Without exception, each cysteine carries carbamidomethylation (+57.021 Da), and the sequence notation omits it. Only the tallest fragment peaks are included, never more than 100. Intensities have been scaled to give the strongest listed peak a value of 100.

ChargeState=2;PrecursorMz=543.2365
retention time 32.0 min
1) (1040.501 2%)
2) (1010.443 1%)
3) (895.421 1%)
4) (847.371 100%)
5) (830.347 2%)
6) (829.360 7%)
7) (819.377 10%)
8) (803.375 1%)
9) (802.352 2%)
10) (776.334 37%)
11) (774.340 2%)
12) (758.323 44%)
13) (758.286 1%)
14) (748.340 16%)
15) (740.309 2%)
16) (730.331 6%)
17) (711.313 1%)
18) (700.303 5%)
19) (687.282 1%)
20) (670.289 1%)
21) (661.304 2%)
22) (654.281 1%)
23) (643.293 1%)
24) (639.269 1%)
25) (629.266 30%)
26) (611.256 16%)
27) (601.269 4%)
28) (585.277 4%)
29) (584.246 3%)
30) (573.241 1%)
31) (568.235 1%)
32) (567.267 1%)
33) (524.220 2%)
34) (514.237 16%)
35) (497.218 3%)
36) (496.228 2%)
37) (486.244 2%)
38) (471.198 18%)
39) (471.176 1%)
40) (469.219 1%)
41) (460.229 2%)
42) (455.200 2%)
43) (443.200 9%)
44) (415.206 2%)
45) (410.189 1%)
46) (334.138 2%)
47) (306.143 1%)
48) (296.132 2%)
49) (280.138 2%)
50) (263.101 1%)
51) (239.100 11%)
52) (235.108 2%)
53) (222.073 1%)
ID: DFAHASFAYG (0.99)
Chemical formula: C51H64N12O15; Theoretical neutral mass: 1084.4614 Da; Mass error: -2.7 ppm; Explained intensity: 80%; Organism: Caulobacter vibrioides; Observed mass: 1084.458 Da; Order taken from the database: D1-F2, A5-S6
Labelled peaks: 235.108 (a2) | 239.100 (y2) | 263.101 (b2) | 280.138 (internal AHA) | 306.143 (a3) | 334.138 (b3) | 443.200 (a4) | 471.198 (b4) | 524.220 (b5-H2O) | 601.269 (a6) | 611.256 (b6-H2O) | 629.266 (b6) | 748.340 (a7) | 758.323 (b7-H2O) | 776.334 (b7) | 819.377 (a8) | 829.360 (b8-H2O) | 847.371 (b8) | 1010.443 (b9)

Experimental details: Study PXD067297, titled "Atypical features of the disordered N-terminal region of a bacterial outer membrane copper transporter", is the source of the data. The sample was sourced from Caulobacter vibrioides NA1000. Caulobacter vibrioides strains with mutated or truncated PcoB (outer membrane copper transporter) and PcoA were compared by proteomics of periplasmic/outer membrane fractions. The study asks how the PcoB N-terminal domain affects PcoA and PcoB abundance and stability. Experimental condition: strain: NA1000; medium: PYE. Digest: trypsin. What were the spectra measured on? timsTOF Pro.